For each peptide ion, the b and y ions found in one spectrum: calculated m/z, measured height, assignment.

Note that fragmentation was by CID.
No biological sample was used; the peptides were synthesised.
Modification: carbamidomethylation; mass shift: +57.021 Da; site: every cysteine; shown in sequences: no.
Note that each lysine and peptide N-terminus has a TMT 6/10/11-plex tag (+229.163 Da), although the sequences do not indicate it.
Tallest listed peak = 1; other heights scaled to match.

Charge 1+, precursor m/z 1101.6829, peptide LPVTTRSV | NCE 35
m/z 343.254 (I=0.39) (b1)
m/z 361.219 (I=0.03) (y3)
m/z 440.307 (I=0.10) (b2)
m/z 462.267 (I=0.08) (y4)
m/z 539.375 (I=0.52) (b3)
m/z 563.315 (I=0.10) (y5)
m/z 640.423 (I=0.42) (b4)
m/z 662.383 (I=0.03) (y6)
m/z 741.471 (I=0.31) (b5)
m/z 759.436 (I=0.63) (y7)
m/z 897.572 (I=1.00) (b6)
m/z 984.604 (I=0.48) (b7)

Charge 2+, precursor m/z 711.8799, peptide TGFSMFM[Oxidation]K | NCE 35
m/z 331.218 (I=0.22) (b1)
m/z 376.276 (I=0.30) (y1)
m/z 388.239 (I=0.16) (b2)
m/z 444.730 (I=0.01) (y5(2+))
m/z 523.311 (I=0.13) (y2)
m/z 535.308 (I=0.41) (b3)
m/z 622.340 (I=0.32) (b4)
m/z 670.380 (I=1.00) (y3)
m/z 753.380 (I=0.37) (b5)
m/z 801.420 (I=0.13) (y4)
m/z 888.452 (I=0.29) (y5)
m/z 900.449 (I=0.36) (b6)
m/z 1035.521 (I=0.08) (y6)
m/z 1047.484 (I=0.16) (b7)
m/z 1092.542 (I=0.26) (y7)

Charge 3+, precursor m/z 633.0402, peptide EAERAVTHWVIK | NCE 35
m/z 358.200 (I=0.07) (b4(2+))
m/z 359.213 (I=0.12) (b1)
m/z 376.276 (I=0.63) (y1)
m/z 393.719 (I=0.04) (b5(2+))
m/z 430.250 (I=0.07) (b2)
m/z 443.253 (I=0.07) (b6(2+))
m/z 456.287 (I=0.05) (y5(2+))
m/z 489.360 (I=0.85) (y2)
m/z 493.777 (I=0.06) (b7(2+))
m/z 506.811 (I=0.04) (y6(2+))
m/z 559.292 (I=0.19) (b3)
m/z 562.307 (I=0.70) (b8(2+))
m/z 588.428 (I=1.00) (y3)
m/z 591.863 (I=0.08) (y8(2+))
m/z 655.346 (I=0.73) (b9(2+))
m/z 669.914 (I=0.23) (y9(2+))
m/z 704.880 (I=0.49) (b10(2+))
m/z 715.394 (I=0.05) (b4)
m/z 734.435 (I=0.08) (y10(2+))
m/z 761.422 (I=0.37) (b11(2+))
m/z 769.954 (I=0.29) (y11(2+))
m/z 774.508 (I=0.57) (y4)
m/z 786.431 (I=0.04) (b5)
m/z 885.499 (I=0.08) (b6)
m/z 911.566 (I=0.08) (y5)
m/z 986.547 (I=0.05) (b7)
m/z 1012.614 (I=0.03) (y6)
m/z 1111.682 (I=0.04) (y7)
m/z 1123.606 (I=0.09) (b8)
m/z 1182.720 (I=0.03) (y8)
m/z 1309.685 (I=0.02) (b9)
m/z 1408.753 (I=0.03) (b10)

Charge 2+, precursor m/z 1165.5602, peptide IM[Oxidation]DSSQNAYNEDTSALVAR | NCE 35
m/z 605.317 (I=0.33) (b3)
m/z 717.425 (I=1.00) (y7)
m/z 832.452 (I=0.22) (y8)
m/z 1075.538 (I=0.22) (y10)
m/z 1238.601 (I=0.22) (y11)
m/z 1255.583 (I=0.11) (b9)
m/z 1309.638 (I=0.22) (y12)
m/z 1423.681 (I=0.11) (y13)
m/z 1613.695 (I=0.44) (b12)
m/z 1638.772 (I=0.11) (y15)
m/z 1725.804 (I=1.00) (y16)

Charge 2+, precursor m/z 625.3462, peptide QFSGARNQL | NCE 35
m/z 329.685 (I=0.03) (y6(2+))
m/z 358.229 (I=0.09) (b1)
m/z 374.203 (I=0.02) (y3)
m/z 438.748 (I=0.11) (b6(2+))
m/z 446.735 (I=0.03) (y8(2+))
m/z 495.770 (I=0.12) (b7(2+))
m/z 505.297 (I=0.10) (b2)
m/z 530.305 (I=0.02) (y4)
m/z 559.799 (I=1.00) (b8(2+))
m/z 592.329 (I=0.04) (b3)
m/z 601.342 (I=0.03) (y5)
m/z 649.351 (I=0.03) (b4)
m/z 658.363 (I=0.03) (y6)
m/z 720.388 (I=0.06) (b5)
m/z 745.395 (I=0.06) (y7)
m/z 876.489 (I=0.05) (b6)
m/z 892.464 (I=0.11) (y8)
m/z 990.532 (I=0.06) (b7)

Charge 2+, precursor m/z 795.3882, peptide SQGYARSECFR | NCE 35
m/z 317.202 (I=0.13) (b1)
m/z 322.187 (I=0.08) (y2)
m/z 445.261 (I=0.18) (b2)
m/z 446.746 (I=0.10) (b6(2+))
m/z 463.219 (I=0.05) (y7(2+))
m/z 482.218 (I=1.00) (y3)
m/z 490.262 (I=0.03) (b7(2+))
m/z 502.282 (I=0.10) (b3)
m/z 544.751 (I=0.05) (y8(2+))
m/z 554.783 (I=0.28) (b8(2+))
m/z 573.261 (I=0.08) (y9(2+))
m/z 611.261 (I=0.15) (y4)
m/z 634.798 (I=0.31) (b9(2+))
m/z 637.291 (I=0.26) (y10(2+))
m/z 665.346 (I=0.33) (b4)
m/z 698.293 (I=0.62) (y5)
m/z 708.332 (I=0.87) (b10(2+))
m/z 736.383 (I=0.31) (b5)
m/z 854.394 (I=0.03) (y6)
m/z 892.484 (I=0.33) (b6)
m/z 925.431 (I=0.08) (y7)
m/z 979.516 (I=0.10) (b7)
m/z 1088.494 (I=0.03) (y8)
m/z 1108.558 (I=0.85) (b8)
m/z 1145.516 (I=0.08) (y9)
m/z 1273.574 (I=0.03) (y10)
m/z 1415.657 (I=0.44) (b10)

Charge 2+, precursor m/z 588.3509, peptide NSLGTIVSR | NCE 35
m/z 175.119 (I=0.16) (y1)
m/z 262.151 (I=0.09) (y2)
m/z 316.690 (I=0.10) (y6(2+))
m/z 344.213 (I=0.61) (b1)
m/z 361.219 (I=0.11) (y3)
m/z 431.245 (I=0.38) (b2)
m/z 474.303 (I=0.09) (y4)
m/z 544.329 (I=0.38) (b3)
m/z 575.351 (I=0.08) (y5)
m/z 601.351 (I=0.15) (b4)
m/z 632.373 (I=0.50) (y6)
m/z 702.398 (I=0.74) (b5)
m/z 745.457 (I=0.40) (y7)
m/z 815.482 (I=1.00) (b6)
m/z 832.489 (I=0.68) (y8)
m/z 914.551 (I=0.80) (b7)
m/z 1001.583 (I=0.52) (b8)

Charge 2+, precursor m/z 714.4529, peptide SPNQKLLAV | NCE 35
m/z 317.202 (I=0.10) (b1)
m/z 507.829 (I=0.22) (y7(2+))
m/z 528.298 (I=0.01) (b3)
m/z 556.355 (I=0.02) (y8(2+))
m/z 563.853 (I=0.39) (b6(2+))
m/z 620.395 (I=1.00) (b7(2+))
m/z 656.357 (I=0.51) (b4)
m/z 772.549 (I=0.03) (y5)
m/z 900.608 (I=0.02) (y6)
m/z 1014.651 (I=0.01) (y7)
m/z 1111.704 (I=0.19) (y8)

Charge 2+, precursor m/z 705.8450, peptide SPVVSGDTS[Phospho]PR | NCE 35
m/z 272.172 (I=0.52) (y2)
m/z 317.202 (I=0.13) (b1)
m/z 400.153 (I=0.01) (y7(2+))
m/z 414.255 (I=0.01) (b2)
m/z 439.170 (I=0.02) (y3)
m/z 499.221 (I=0.02) (y9(2+))
m/z 513.323 (I=0.07) (b3)
m/z 540.218 (I=0.29) (y4)
m/z 547.748 (I=0.03) (y10(2+))
m/z 612.392 (I=0.40) (b4)
m/z 655.245 (I=0.14) (y5)
m/z 699.424 (I=0.02) (b5)
m/z 712.266 (I=0.01) (y6)
m/z 756.445 (I=0.03) (b6)
m/z 799.298 (I=0.07) (y7)
m/z 871.472 (I=1.00) (b7)
m/z 898.367 (I=0.02) (y8)
m/z 972.520 (I=0.04) (b8)
m/z 997.435 (I=0.07) (y9)
m/z 1094.488 (I=0.15) (y10)
m/z 1139.518 (I=0.02) (b9)
m/z 1236.571 (I=0.03) (b10)